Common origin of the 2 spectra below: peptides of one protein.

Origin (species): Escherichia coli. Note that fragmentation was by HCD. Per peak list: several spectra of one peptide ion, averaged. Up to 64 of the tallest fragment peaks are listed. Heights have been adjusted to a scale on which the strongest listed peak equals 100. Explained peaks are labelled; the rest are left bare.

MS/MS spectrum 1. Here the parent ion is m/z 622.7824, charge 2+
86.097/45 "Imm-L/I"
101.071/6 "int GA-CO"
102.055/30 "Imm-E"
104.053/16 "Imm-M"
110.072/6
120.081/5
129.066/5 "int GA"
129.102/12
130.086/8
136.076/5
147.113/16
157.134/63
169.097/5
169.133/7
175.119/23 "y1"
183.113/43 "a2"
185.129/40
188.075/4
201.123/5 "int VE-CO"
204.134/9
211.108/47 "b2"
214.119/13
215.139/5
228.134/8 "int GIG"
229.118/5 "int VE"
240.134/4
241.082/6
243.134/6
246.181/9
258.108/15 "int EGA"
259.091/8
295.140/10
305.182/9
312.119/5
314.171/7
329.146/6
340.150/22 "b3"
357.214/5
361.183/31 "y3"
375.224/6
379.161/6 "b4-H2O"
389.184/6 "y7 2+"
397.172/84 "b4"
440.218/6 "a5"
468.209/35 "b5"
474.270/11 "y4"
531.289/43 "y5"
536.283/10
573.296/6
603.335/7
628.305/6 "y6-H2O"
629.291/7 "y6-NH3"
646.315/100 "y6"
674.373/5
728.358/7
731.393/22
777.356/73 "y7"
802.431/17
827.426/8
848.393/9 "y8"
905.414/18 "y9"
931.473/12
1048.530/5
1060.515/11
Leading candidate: Q(pyro)VEGAMN(deam)GIGER - 0.99

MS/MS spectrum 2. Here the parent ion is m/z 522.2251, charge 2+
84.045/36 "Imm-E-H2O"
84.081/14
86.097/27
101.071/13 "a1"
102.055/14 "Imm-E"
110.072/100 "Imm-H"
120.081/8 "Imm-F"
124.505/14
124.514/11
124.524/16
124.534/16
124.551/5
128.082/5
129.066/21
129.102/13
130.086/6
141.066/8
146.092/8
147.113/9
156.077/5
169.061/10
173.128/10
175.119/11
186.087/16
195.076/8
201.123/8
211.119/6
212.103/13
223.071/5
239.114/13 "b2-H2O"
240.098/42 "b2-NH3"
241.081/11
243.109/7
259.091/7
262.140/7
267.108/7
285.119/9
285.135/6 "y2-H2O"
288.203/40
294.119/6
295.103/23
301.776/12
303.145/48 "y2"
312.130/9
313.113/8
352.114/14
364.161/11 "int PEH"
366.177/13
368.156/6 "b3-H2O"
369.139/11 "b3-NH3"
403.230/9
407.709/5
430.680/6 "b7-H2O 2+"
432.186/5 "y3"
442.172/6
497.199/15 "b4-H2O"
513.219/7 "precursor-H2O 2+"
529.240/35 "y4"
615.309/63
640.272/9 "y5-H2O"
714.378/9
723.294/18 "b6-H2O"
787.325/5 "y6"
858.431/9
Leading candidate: QQEEPEHF - 0.99

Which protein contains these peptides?
2-isopropylmalate synthase (leuA, P09151).

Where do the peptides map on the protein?
QVEGAMNGIGER (224-235), QQEEPEHF (384-391).

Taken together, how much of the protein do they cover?
Of the 523 residues in the protein, the peptides cover 20, or 4%.